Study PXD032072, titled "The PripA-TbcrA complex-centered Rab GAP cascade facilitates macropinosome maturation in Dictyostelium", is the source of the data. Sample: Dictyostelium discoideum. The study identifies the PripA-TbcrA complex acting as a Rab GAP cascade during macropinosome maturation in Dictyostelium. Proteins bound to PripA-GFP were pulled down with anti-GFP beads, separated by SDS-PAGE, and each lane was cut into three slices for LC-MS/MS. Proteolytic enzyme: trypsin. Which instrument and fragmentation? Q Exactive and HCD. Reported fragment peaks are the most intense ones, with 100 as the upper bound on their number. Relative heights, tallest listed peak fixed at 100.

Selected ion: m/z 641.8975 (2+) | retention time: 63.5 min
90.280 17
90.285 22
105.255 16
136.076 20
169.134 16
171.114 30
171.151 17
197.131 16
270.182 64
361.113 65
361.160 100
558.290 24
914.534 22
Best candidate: IGVVPVFVDIPK 90%
Molecular formula: C63H103N13O15
Theoretical neutral mass: 1281.7697 Da
Precursor error: +8.4 ppm
Explained intensity: 33%
Bonds covered: 3 of 11
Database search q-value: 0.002
Protein: Uncharacterized protein (DDB_G0269976, Q55CN9)
Measured neutral mass: 1281.780 Da
Residues whose order the peaks leave open: I1-G2, P5-K12
Fragment assignments:
  270.182 b3
  171.114 b2
  558.290 int(PVFVD)
  914.534 y8